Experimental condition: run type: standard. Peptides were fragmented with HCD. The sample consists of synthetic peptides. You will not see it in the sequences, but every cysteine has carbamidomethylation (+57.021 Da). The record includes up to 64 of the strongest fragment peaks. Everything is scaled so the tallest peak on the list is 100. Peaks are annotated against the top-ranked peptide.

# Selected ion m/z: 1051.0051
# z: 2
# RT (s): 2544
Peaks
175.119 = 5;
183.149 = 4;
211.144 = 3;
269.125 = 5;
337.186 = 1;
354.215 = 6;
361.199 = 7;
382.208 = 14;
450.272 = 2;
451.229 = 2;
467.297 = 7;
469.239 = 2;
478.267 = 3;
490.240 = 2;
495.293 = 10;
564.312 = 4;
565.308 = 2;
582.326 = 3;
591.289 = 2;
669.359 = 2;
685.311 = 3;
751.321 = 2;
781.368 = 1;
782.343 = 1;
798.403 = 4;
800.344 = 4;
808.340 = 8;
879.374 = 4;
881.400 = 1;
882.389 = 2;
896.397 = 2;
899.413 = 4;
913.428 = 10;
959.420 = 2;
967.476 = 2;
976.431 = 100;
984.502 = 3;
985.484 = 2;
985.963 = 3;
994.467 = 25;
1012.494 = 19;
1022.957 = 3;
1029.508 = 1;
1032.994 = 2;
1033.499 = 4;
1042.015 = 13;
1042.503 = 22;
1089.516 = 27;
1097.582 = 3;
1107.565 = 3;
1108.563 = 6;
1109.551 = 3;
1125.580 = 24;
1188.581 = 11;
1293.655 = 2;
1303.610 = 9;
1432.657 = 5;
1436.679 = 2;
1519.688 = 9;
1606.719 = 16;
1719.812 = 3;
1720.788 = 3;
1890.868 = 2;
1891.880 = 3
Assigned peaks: 175.119 [y(1) +R]; 361.199 [y(2) +W]; 490.240 [y(3) +E]; 591.289 [y(4) +T]; 751.321 [y(5) +C]; 808.340 [y(6) +G]; 879.374 [y(7) +A]; 976.431 [y(8) +P]; 1089.516 [y(9) +L]; 1188.581 [y(10) +V]; 1303.610 [y(11) +D]; 1432.657 [y(12) +E]; 1519.688 [y(13) +S]; 1606.719 [y(14) +S]; 1719.812 [y(15) +L]; 1890.868 [y(17) +GN]; 994.467 [y(18)^2 +P]; 211.144 [b(2) +LP]; 382.208 [b(4) +GN]; 495.293 [b(5) +L]; 582.326 [b(6) +S]; 669.359 [b(7) +S]; 798.403 [b(8) +E]; 913.428 [b(9) +D]; 1012.494 [b(10) +V]; 1125.580 [b(11) +L]; 478.267 [b(5)-NH3]; 564.312 [b(6)-H2O]; 781.368 [b(8)-NH3]; 896.397 [b(9)-NH3]; 1107.565 [b(11)-H2O]; 1108.563 [b(11)-NH3]; 183.149 [a(2)]; 354.215 [a(4)]; 467.297 [a(5)]; 984.502 [a(10)]; 1097.582 [a(11)]; 1042.503 [precursor-NH3^2]; 269.125 [int(PGN)]; 469.239 [int(PGNLS)]; 1891.880 [y(17)+i]
Match: LPGNLSSEDVLPAGCTEWR
Certainty: 99%
Molecular formula: C90H141N25O31S | Monoisotopic mass: 2099.9946 Da | Explained intensity: 86% | Backbone bonds with an ion: 17 of 18 | Neutral mass: 2099.996 Da | Stretches of unproven order: G3-N4